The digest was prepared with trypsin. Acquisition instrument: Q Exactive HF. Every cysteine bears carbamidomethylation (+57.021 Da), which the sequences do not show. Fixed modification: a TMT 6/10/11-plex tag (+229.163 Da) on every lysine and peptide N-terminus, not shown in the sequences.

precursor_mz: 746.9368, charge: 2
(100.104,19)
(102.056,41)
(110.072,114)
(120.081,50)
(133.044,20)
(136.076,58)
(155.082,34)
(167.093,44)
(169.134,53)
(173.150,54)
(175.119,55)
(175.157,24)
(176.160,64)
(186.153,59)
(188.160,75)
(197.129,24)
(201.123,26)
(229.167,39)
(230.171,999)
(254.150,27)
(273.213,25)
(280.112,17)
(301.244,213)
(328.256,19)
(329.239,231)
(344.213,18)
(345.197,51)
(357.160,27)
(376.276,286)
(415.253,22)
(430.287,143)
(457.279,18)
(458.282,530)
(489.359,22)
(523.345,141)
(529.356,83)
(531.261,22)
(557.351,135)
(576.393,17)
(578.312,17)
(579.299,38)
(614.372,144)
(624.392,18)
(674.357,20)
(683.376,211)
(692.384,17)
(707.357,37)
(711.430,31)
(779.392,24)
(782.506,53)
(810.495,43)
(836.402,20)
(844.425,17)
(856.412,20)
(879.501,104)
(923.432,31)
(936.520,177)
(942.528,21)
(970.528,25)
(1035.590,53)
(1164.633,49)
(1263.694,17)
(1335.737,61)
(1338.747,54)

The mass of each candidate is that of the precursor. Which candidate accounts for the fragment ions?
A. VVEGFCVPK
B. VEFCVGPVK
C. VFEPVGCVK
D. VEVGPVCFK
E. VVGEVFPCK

Option D, VEVGPVCFK.

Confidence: 99%
Fragment annotation: cleaved tag at 230.17 | b2 at 458.28 | y1 at 376.28 | b1 at 329.24 | a1 at 301.24 | y3 at 683.38 | y6 at 936.52 | b4 at 614.37 | a2 at 430.29 | y2 at 523.35 | b3 at 557.35 | y5 at 879.50 | a3 at 529.36 | int. PV-CO at 169.13 | y7 at 1035.59 | imm. F at 120.08 | y8 at 1164.63 | b6 at 810.50 | imm. E at 102.06 | int. GP at 155.08 | b5 at 711.43 | int. PVC at 357.16 | int. VGP at 254.15 | b7 at 970.53 | int. PV at 197.13 | a7 at 942.53 | imm. C(cam) at 133.04